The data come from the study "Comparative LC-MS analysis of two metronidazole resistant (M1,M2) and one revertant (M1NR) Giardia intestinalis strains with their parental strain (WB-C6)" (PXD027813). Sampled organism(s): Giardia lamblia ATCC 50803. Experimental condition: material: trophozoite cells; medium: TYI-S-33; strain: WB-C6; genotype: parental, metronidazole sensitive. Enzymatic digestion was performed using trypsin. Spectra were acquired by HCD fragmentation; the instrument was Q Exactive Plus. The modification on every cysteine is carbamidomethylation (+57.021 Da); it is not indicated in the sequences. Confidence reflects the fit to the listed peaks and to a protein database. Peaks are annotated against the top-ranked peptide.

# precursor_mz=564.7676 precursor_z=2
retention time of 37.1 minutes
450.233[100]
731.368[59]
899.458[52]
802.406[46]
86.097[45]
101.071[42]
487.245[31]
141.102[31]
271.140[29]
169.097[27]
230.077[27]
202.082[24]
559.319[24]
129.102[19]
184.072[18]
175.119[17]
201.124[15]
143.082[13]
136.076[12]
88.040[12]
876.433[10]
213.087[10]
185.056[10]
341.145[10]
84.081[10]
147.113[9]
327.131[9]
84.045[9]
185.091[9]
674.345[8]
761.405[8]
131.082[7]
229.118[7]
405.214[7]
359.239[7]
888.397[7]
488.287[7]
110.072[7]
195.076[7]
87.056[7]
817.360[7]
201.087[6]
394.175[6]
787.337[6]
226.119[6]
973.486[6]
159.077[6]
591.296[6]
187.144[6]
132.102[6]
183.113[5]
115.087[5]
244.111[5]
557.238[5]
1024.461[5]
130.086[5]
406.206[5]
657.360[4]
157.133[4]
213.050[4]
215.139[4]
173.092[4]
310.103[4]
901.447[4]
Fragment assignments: [(175.12, "y1+ +R"), (359.24, "y3+ +AL"), (488.29, "y4+ +E"), (559.32, "y5+ +A"), (674.35, "y6+ +D"), (731.37, "y7+ +G"), (802.41, "y8+ +A"), (899.46, "y9+ +P"), (450.23, "y9++"), (230.08, "b2+ +ND"), (327.13, "b3+ +P"), (213.05, "b2-NH3+"), (310.10, "b3-NH3+"), (87.06, "a1+"), (202.08, "a2+"), (141.10, "internal-PA-CO"), (169.10, "internal-PA"), (173.09, "internal-AE-CO"), (185.09, "internal-DP-CO"), (201.09, "internal-AE"), (213.09, "internal-DP"), (226.12, "internal-PAG"), (341.15, "internal-DPAG"), (84.05, "imm(E-H2O)"), (86.10, "imm(L/I)"), (88.04, "imm(D)")]
Assignment: NDPAGDAEALR
How sure: very high, 99%
Modifications: none; Precursor error: -0.1 ppm; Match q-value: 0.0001; Protein match: Alpha-10 giardin (GL50803_005649, A0A644F7T7); Neutral mass: 1127.521 Da; Residues the ladder does not order: N1-D2, A9-L10